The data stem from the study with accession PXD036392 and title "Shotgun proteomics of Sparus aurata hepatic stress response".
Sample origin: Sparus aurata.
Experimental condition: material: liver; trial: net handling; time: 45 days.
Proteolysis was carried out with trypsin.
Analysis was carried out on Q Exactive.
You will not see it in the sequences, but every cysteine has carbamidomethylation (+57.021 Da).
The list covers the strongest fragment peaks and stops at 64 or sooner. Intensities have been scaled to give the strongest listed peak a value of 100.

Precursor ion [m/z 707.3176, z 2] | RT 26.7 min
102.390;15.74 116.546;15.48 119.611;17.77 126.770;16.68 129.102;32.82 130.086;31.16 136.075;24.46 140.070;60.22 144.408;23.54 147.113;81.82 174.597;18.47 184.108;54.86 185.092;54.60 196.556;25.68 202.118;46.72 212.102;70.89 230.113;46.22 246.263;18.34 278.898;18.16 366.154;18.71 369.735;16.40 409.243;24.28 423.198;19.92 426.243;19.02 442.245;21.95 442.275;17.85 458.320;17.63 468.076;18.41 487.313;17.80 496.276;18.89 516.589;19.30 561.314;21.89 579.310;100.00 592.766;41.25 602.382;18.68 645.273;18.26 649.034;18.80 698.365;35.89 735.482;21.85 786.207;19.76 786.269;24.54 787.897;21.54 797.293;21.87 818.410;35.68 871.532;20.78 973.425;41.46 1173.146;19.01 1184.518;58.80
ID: QTPNCDTTSYVK
Confidence: 99%
Other possibilities: none in contention
Modified residues: only the fixed ones
Formula: C58H92N16O23S
Calculated monoisotopic mass: 1412.6242 Da
Precursor mass error: -2.5 ppm
Cleavages seen: 6 of 11
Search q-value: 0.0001
Peak labels: y1-H2O = 129.102; y1-NH3 = 130.086; Imm-Y = 136.075; y1 = 147.113; a2 = 202.118; b2-H2O = 212.102; b2 = 230.113; y3 = 409.243; b4-H2O = 423.198; y4 = 496.276; y5-H2O = 579.310; y10++ = 592.766; y6 = 698.365; y8 = 973.425; y10 = 1184.518